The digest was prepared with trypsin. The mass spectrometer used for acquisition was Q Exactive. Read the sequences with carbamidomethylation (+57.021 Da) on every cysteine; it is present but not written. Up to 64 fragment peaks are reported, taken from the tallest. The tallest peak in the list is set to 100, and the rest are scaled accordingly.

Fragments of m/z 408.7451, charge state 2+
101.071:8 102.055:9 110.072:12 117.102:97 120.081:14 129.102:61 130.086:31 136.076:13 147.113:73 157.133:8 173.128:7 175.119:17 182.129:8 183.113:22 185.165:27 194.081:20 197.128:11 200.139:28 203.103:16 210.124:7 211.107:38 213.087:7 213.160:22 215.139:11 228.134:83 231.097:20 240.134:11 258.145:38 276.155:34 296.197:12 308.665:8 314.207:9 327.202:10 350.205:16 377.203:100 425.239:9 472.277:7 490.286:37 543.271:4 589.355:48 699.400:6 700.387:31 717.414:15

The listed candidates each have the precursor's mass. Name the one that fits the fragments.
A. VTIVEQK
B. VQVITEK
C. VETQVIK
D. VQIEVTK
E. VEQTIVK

Answer: B (VQVITEK). In terms of matched b and y ions, the counts are 3 for A, 8 for B, 2 for C, 4 for D and 2 for E.

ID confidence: firm
Fragment matches:
* 101.07 = Imm-Q
* 102.06 = Imm-E
* 129.10 = y1-18
* 130.09 = y1-17
* 147.11 = y1
* 185.17 = internal-VI-28
* 197.13 = internal-IT-18
* 200.14 = a2
* 203.10 = internal-TE-28
* 210.12 = b2-18
* 211.11 = b2-17
* 213.09 = internal-TE-18
* 213.16 = internal-VI
* 215.14 = internal-IT
* 228.13 = b2
* 231.10 = internal-TE
* 258.15 = y2-18
* 276.16 = y2
* 296.20 = internal-VIT-18
* 314.21 = internal-VIT
* 327.20 = b3
* 350.21 = y6-18^2
* 377.20 = y3
* 472.28 = y4-18
* 490.29 = y4
* 589.36 = y5
* 699.40 = y6-18
* 700.39 = y6-17
* 717.41 = y6